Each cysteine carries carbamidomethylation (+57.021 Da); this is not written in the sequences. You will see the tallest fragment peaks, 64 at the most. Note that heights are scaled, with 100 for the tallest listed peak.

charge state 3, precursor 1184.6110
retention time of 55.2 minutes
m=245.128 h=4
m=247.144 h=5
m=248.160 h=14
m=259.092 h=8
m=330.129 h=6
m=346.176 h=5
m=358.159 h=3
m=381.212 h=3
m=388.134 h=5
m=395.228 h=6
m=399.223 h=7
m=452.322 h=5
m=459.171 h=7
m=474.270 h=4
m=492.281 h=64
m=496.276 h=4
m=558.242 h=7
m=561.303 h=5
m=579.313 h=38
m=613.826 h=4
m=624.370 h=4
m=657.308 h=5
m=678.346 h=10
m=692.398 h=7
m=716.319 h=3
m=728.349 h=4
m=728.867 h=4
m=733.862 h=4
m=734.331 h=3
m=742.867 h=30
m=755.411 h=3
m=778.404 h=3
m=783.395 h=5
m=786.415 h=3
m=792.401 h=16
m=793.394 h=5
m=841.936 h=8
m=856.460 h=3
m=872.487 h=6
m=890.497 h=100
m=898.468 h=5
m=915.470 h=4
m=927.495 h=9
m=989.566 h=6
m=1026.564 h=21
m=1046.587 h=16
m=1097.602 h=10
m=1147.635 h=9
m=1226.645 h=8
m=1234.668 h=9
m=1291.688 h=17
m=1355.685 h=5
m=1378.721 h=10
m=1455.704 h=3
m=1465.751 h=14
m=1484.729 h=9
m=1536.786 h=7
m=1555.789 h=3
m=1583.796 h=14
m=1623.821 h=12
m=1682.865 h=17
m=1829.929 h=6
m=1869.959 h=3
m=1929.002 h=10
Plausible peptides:
- KPLLGDMTAVAEEEVVFVSASSGSTGVPTLSPFTK - confident, 99%
Modified residues: none | Calculated monoisotopic mass: 3550.8117 Da | Cleavages seen: 28 of 34 | Source protein: Phenylacetate--CoA ligase (Cthe_2792, A3DJ62) | Location: 79-113 | Organism: Acetivibrio thermocellus | Order taken from the database: K1-L4, G5-D6, P28-T29, T34-K35
Annotation: internal PF at 245.128, internal VF at 247.144, y2 at 248.160, internal EE at 259.092, internal AEE at 330.129, internal PFT at 346.176, internal EEV at 358.159, internal EEE at 388.134, y3 at 395.228, internal LLGD at 399.223, b4 at 452.322, internal AEEE at 459.171, y4-H2O at 474.270, y4 at 492.281, internal PLLGD at 496.276, y5-H2O at 561.303, y5 at 579.313, b12 2+ at 613.826, b6 at 624.370, b13 2+ at 678.346, y6 at 692.398, b14-H2O 2+ at 733.862, b14 2+ at 742.867, b7 at 755.411, b15-H2O 2+ at 783.395, b15 2+ at 792.401, b16 2+ at 841.936, b8 at 856.460, y8-H2O at 872.487, y8 at 890.497, b17 2+ at 915.470, b9 at 927.495, y9 at 989.566, b10 at 1026.564, y10 at 1046.587, b11 at 1097.602, y11 at 1147.635, b12 at 1226.645, y12 at 1234.668, y13 at 1291.688, b13 at 1355.685, y14 at 1378.721, y15 at 1465.751, b14 at 1484.729, y16 at 1536.786, b15 at 1583.796, y17 at 1623.821, b16 at 1682.865, b17 at 1829.929, y19 at 1869.959, b18 at 1929.002

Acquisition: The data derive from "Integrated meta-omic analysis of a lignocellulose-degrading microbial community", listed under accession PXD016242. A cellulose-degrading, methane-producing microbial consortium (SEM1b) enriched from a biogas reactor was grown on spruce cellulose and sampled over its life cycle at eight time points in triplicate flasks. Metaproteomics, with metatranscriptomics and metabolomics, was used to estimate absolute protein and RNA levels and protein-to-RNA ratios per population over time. Recorded for this sample: organism: SEM1b microbial consortium (Ruminiclostridium thermocellum, Coprothermobacter proteolyticus, Methanothermobacter thermautotrophicus and others); material: cells from culture; medium: spruce cellulose medium; time: 18 h. Protein cleavage by trypsin. MS/MS on Q Exactive, fragmentation by HCD.